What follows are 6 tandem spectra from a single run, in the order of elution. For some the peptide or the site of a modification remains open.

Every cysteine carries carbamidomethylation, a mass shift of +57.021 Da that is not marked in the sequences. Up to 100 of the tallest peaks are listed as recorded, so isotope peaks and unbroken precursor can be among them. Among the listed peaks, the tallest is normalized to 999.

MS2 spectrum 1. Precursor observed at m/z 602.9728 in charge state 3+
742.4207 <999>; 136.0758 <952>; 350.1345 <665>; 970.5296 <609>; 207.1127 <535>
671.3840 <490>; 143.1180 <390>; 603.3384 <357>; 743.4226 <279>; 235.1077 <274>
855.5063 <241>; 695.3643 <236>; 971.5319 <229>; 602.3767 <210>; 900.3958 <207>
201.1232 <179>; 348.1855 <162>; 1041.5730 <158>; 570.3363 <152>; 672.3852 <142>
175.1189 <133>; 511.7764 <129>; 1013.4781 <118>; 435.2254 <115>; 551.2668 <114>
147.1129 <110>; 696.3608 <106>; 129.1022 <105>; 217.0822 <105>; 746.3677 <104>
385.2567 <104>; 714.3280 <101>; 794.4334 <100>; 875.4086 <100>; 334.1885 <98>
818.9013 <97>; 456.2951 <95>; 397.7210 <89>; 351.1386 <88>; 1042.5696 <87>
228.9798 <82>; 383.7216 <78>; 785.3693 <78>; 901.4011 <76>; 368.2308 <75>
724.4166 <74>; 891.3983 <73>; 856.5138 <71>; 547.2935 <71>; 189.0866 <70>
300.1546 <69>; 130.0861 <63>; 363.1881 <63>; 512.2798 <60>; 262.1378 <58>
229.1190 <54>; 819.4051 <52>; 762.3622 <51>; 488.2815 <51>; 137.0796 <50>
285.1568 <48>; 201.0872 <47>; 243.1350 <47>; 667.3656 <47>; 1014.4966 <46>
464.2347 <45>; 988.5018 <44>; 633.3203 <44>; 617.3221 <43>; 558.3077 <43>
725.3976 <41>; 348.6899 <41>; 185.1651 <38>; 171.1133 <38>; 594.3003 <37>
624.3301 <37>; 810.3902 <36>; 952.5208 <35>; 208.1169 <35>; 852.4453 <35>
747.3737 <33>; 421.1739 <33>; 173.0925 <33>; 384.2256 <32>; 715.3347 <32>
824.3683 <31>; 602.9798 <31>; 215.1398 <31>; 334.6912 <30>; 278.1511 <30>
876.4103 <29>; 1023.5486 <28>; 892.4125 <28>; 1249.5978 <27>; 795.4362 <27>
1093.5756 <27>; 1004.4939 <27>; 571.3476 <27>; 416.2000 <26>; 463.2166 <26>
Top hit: GINMK[Methyl]HVIDAYSTTDK
Match probability: 0.90
Molecular formula: C78H127N21O26S | Monoisotopic mass: 1805.8982 Da | Intensity explained: 39% | Order taken from the database: G1-I2
Peak labels: 136.0758 immonium Y, 350.1345 internal DAY, 143.1180 a2, 695.3643 b6, 900.3958 y8, 348.1855 b6²⁺, 511.7764 b9²⁺, 1013.4781 y9, 551.2668 y5, 147.1129 y1, 129.1022 y1-H2O, 714.3280 y6, 794.4334 b7, 818.9013 y14²⁺, 397.7210 b7²⁺, 351.1386 internal DAY isotope, 785.3693 y7, 901.4011 y8 isotope, 547.2935 b10²⁺, 300.1546 internal IDA, 130.0861 y1-NH3, 363.1881 y3, 512.2798 b9²⁺ isotope, 262.1378 y2, 819.4051 y14²⁺ isotope, 137.0796 immonium Y isotope, 285.1568 b3, 464.2347 y4, 558.3077 b5, 348.6899 b6²⁺ isotope, 171.1133 b2, 810.3902 y14-NH3²⁺, 173.0925 y3-H2O²⁺, 715.3347 y6 isotope, 1249.5978 y11, 795.4362 b7 isotope, 1093.5756 b10, 416.2000 b4, 463.2166 internal IDAY

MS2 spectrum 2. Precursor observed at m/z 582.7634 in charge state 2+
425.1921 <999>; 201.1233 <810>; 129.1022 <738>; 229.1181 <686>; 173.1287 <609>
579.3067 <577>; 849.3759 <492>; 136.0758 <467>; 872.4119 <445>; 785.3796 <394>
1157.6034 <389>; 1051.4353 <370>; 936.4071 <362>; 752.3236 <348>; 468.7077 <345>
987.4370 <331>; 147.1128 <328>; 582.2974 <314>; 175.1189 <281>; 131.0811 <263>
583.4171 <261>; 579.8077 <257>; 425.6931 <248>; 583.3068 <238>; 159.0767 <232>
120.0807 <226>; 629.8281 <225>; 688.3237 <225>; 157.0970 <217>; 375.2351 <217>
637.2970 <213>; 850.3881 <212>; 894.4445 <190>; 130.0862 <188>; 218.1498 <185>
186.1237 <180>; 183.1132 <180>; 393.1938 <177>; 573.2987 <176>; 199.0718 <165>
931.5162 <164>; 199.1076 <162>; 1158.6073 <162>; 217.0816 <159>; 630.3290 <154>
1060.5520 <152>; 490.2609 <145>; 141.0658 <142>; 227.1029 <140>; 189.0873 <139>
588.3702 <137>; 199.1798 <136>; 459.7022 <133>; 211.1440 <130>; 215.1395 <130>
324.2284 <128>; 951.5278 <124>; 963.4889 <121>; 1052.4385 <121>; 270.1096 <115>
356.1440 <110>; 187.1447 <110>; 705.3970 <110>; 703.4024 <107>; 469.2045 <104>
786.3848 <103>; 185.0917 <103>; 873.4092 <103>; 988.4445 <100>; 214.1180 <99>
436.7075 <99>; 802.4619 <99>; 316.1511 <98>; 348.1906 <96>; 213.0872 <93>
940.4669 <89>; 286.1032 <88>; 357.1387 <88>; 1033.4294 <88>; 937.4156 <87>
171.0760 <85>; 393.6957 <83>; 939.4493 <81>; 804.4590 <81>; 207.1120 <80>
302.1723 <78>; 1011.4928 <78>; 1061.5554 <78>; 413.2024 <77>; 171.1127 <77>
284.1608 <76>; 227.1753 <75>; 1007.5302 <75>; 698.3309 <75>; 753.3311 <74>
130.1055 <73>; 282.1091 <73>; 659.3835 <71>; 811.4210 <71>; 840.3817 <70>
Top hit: unidentified

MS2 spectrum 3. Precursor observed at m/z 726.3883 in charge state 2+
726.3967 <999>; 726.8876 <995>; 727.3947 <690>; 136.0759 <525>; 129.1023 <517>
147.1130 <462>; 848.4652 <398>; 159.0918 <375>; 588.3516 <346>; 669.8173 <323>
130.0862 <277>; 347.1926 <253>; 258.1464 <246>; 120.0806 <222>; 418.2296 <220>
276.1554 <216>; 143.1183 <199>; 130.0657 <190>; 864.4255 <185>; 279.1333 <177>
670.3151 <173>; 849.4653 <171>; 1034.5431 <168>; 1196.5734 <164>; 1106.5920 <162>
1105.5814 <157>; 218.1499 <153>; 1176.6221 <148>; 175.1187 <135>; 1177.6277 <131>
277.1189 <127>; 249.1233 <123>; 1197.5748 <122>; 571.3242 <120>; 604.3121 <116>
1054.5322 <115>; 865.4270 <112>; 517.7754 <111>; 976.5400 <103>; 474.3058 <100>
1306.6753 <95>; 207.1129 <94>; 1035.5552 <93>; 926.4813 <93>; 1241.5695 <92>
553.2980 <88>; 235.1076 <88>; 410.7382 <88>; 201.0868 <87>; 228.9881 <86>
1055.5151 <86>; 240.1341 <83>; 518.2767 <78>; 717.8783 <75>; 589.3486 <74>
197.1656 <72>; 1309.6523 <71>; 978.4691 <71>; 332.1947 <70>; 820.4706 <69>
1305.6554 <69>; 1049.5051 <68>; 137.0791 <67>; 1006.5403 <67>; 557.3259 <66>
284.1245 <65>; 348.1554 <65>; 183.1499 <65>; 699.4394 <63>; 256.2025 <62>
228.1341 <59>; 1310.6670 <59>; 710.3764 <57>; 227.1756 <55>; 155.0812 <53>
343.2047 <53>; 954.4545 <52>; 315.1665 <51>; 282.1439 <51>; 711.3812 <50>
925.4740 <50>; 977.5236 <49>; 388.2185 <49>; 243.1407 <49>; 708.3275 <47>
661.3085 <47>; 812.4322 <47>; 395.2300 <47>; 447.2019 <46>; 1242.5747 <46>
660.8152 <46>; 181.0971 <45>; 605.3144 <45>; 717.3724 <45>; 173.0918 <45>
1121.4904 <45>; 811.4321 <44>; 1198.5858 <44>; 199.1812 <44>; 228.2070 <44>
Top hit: K[Methyl]LFANPYWAAEK
Match probability: 0.90
Molecular formula: C71H102N16O17 | Monoisotopic mass: 1450.7609 Da | Intensity explained: 51% | Order taken from the database: none
Peak labels: 136.0759 immonium Y, 129.1023 y1-H2O, 147.1130 y1, 848.4652 b7, 159.0918 immonium W, 588.3516 b5, 130.0862 y1-NH3, 347.1926 y3, 258.1464 y2-H2O, 120.0806 immonium F, 418.2296 y4, 276.1554 y2, 864.4255 y7, 849.4653 b7 isotope, 1034.5431 b8, 1196.5734 y10, 1106.5920 b9 isotope, 1105.5814 b9, 1176.6221 b10, 1177.6277 b10 isotope, 1197.5748 y10 isotope, 571.3242 b5-NH3, 604.3121 y5, 865.4270 y7 isotope, 517.7754 b8²⁺, 474.3058 b4, 1035.5552 b8 isotope, 553.2980 b9²⁺, 201.0868 internal AE, 518.2767 b8²⁺ isotope, 717.8783 p-NH3²⁺, 1309.6523 y11, 978.4691 y8, 332.1947 internal LFA, 820.4706 a7, 1305.6554 b11, 1049.5051 y9, 137.0791 immonium Y isotope, 256.2025 b2, 1310.6670 y11 isotope, 343.2047 b6²⁺, 447.2019 internal PYW, 605.3144 y5 isotope, 173.0918 internal AE-CO, 1198.5858 y10 2nd isotope, 228.2070 a2

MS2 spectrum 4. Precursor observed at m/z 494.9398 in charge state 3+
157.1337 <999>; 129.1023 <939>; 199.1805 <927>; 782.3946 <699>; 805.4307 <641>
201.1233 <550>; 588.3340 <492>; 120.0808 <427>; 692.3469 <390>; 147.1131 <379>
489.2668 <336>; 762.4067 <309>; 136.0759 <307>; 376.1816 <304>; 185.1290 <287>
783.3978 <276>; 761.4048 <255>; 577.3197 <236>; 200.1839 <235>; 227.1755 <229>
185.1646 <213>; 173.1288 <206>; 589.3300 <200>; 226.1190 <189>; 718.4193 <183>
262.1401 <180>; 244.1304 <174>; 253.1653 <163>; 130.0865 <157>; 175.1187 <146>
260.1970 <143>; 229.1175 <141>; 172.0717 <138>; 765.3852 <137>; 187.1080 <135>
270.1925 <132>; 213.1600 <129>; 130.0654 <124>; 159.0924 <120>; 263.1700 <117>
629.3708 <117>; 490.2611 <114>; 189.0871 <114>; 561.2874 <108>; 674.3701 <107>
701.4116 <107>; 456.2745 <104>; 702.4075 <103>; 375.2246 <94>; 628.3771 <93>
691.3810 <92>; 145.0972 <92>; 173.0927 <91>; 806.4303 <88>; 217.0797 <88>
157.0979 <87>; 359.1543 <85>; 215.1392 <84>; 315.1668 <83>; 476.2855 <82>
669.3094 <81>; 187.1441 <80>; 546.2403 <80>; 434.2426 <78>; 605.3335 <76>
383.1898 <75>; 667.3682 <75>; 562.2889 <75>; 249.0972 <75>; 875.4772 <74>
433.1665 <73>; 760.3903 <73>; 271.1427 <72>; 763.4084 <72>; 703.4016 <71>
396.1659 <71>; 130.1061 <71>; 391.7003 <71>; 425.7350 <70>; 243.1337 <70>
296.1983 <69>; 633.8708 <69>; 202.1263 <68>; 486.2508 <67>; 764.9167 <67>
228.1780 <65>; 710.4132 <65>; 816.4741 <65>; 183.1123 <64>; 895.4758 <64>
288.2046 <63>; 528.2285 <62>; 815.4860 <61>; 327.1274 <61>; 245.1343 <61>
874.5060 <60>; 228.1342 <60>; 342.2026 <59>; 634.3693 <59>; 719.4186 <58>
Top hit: unknown

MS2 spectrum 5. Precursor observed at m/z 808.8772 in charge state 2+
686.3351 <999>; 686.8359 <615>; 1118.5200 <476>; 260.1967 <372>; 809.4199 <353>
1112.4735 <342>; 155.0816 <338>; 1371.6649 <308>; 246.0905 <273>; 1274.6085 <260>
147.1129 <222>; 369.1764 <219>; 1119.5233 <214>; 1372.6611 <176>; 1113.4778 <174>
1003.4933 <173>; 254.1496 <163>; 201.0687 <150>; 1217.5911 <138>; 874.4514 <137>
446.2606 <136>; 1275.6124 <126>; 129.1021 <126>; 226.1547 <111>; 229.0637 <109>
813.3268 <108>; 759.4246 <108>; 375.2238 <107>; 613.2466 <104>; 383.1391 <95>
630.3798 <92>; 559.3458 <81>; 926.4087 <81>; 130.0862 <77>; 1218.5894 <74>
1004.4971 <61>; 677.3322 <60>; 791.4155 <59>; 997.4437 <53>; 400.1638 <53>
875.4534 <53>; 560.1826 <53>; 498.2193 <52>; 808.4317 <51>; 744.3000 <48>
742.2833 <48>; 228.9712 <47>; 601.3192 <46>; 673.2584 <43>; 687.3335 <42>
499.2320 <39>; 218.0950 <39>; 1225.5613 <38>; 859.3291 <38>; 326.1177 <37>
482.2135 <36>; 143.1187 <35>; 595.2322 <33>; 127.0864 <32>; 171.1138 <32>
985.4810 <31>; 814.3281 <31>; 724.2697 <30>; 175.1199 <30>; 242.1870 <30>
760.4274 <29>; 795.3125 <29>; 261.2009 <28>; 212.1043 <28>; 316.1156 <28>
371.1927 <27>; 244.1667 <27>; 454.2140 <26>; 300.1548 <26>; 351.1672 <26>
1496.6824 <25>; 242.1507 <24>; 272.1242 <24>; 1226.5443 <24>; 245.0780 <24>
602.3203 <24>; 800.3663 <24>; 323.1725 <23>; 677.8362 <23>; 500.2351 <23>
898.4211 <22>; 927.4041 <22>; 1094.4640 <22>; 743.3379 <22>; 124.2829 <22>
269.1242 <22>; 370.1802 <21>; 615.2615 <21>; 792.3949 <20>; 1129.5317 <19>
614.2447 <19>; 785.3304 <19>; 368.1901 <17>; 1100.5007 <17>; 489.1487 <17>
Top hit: no peptide assigned

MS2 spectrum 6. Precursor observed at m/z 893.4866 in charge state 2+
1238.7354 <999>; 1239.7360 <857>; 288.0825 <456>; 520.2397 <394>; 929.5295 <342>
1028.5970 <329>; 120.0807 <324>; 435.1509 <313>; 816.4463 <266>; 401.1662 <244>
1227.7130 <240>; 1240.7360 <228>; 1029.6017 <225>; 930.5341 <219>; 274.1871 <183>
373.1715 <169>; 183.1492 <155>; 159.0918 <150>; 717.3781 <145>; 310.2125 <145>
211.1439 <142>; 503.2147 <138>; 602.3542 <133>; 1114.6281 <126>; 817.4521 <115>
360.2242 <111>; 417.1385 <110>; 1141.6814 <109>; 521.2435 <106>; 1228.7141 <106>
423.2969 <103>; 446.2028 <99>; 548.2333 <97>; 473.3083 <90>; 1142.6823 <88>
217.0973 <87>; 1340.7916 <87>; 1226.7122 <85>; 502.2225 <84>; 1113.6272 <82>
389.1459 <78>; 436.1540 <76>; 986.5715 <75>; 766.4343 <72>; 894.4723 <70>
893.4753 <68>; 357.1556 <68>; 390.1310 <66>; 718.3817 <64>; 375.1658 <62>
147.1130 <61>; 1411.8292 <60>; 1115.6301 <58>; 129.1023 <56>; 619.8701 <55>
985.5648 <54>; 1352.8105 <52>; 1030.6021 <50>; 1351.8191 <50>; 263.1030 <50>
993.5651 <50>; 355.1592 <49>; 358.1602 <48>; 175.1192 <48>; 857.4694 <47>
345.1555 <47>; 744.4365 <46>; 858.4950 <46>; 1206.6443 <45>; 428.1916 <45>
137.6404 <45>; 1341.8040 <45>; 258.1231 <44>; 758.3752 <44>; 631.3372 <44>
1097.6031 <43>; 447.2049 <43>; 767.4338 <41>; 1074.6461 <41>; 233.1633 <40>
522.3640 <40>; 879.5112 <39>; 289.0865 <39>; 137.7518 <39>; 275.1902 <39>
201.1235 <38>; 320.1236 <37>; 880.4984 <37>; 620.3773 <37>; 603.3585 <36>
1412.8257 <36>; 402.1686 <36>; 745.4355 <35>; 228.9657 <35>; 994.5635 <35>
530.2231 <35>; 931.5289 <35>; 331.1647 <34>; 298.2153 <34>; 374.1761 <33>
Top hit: TSWAILQ[Deamidated]QLLELDVR
Match probability: 0.90
Molecular formula: C81H132N20O25 | Monoisotopic mass: 1784.9673 Da | Intensity explained: 15% | Order taken from the database: T1-W3, Q8-L9, E11-D13
Peak labels: 1227.7130 y10, 274.1871 y2, 159.0918 immonium W, 1114.6281 y9, 1228.7141 y10 isotope, 446.2028 b4, 1340.7916 y11, 357.1556 b3-H2O, 375.1658 b3, 1411.8292 y12, 1115.6301 y9 isotope, 985.5648 y8, 175.1192 y1, 744.4365 y6, 428.1916 b4-H2O, 1341.8040 y11 isotope, 631.3372 y5, 1097.6031 y9-NH3, 447.2049 b4 isotope, 275.1902 y2 isotope, 1412.8257 y12 isotope, 745.4355 y6 isotope

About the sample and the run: The sample: organism: Metallosphaera javensis and Candidatus Micrarchaeota ARM-1; material: whole cells; treatment: co-culture with symbiont ARM-1. The proteins were cleaved with trypsin. MS2 spectra: HCD, acquired on Orbitrap Exploris 480.